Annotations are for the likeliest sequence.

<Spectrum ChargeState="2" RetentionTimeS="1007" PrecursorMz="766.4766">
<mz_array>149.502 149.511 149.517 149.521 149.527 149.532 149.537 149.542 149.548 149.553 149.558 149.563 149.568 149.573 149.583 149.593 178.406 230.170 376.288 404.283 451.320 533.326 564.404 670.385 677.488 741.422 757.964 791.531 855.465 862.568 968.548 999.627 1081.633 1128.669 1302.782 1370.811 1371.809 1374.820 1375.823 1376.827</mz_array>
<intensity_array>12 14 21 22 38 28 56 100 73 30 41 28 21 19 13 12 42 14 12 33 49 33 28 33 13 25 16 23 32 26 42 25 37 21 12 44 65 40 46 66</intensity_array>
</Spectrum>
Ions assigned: 451.320 = y1 +K(tmtpro), 564.404 = y2 +I, 677.488 = y3 +I, 791.531 = y4 +N, 862.568 = y5 +A, 999.627 = y6 +H, 1128.669 = y7 +E, 404.283 = b1 +(tmtpro)-V, 533.326 = b2 +E, 670.385 = b3 +H, 741.422 = b4 +A, 855.465 = b5 +N, 968.548 = b6 +I, 1081.633 = b7 +I, 376.288 = a1, 757.964 = prec-NH3^2+
Suggested sequence: (tmtpro)-VEHANIIK(tmtpro), near certain, 99%
Monoisotopic mass: 1530.9379 Da | Error: +0.5 ppm | Backbone bonds with an ion: 7 of 7 | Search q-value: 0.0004

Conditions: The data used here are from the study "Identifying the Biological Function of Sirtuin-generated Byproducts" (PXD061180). This one is from Homo sapiens. Sample conditions: strain: HCT116; material: cell lysate; extract: soluble fraction after 48-58 °C heat gradient; multiplexed treatments: water control, O-acetyl-ADP-ribose, ADP-ribose, nicotinamide, NAD, AMP (1 mM each). Cleaved with trypsin. MS/MS on Orbitrap Fusion Lumos, fragmentation by HCD.